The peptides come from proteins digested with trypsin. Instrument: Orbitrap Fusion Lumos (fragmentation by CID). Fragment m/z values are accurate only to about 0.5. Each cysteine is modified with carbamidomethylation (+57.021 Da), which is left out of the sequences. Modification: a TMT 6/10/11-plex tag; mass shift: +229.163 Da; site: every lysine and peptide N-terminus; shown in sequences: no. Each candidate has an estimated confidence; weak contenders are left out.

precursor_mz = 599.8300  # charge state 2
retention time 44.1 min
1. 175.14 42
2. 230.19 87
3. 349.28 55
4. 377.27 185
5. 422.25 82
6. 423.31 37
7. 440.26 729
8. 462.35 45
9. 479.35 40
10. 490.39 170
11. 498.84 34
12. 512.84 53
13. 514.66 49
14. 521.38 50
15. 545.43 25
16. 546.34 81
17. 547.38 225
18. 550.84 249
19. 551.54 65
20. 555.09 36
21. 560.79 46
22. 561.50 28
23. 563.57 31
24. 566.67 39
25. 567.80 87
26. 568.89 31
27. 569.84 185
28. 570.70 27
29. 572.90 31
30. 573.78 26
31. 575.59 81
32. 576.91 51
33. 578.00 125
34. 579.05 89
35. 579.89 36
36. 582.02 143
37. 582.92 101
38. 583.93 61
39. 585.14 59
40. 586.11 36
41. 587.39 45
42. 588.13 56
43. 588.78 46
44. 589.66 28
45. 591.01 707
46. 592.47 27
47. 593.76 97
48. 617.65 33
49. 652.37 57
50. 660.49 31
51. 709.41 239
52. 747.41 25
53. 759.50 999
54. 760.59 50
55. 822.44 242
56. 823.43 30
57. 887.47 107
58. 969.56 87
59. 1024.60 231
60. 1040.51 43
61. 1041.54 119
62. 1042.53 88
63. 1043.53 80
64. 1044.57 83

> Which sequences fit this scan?
FIGPDQHR
Match confidence: almost certain

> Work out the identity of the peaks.
  175.14 y1
  440.26 y3
  652.37 y5
  709.41 y6
  822.44 y7
  377.27 b1
  490.39 b2
  547.38 b3
  759.50 b5
  887.47 b6
  1024.60 b7
  422.25 y3-H2O
  349.28 a1
  462.35 a2
  591.01 p-H2O++
  760.59 b5 isotope
  823.43 y7 isotope

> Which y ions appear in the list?
y1, y3, y5, y6 and y7.

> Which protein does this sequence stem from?
Small ribosomal subunit protein mS39 (PTCD3, Q96EY7), residues 447 to 454.